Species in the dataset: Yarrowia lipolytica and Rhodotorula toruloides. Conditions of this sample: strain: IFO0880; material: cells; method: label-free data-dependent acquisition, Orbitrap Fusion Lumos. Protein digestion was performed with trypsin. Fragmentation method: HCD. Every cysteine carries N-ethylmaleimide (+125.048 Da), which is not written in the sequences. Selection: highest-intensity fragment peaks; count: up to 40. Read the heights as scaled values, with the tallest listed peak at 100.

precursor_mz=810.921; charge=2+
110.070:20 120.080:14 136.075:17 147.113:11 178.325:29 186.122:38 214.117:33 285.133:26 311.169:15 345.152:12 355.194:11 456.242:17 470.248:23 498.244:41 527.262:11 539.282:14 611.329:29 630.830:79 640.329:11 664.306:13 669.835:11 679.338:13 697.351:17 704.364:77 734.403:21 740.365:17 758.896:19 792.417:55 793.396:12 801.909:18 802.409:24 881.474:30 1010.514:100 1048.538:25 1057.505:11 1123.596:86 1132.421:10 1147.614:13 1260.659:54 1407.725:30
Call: NVFHIEFSTAGTGLK [0.99]
Modified residues: none
Backbone bonds with an ion: 7 of 14
Precursor neutral mass: 1619.827 Da
Fragment annotation: 110.070 [imm. H], 120.080 [imm. F], 147.113 [y1], 186.122 [a2], 214.117 [b2], 285.133 [int(FH)], 470.248 [a4], 498.244 [b4], 527.262 [int(FHIE)], 611.329 [b5], 630.830 [y12++], 704.364 [y13++], 734.403 [y8], 740.365 [b6], 801.909 [precursor-H2O++], 802.409 [precursor-NH3++], 881.474 [y9], 1010.514 [y10], 1057.505 [b9-H2O], 1123.596 [y11], 1260.659 [y12], 1407.725 [y13]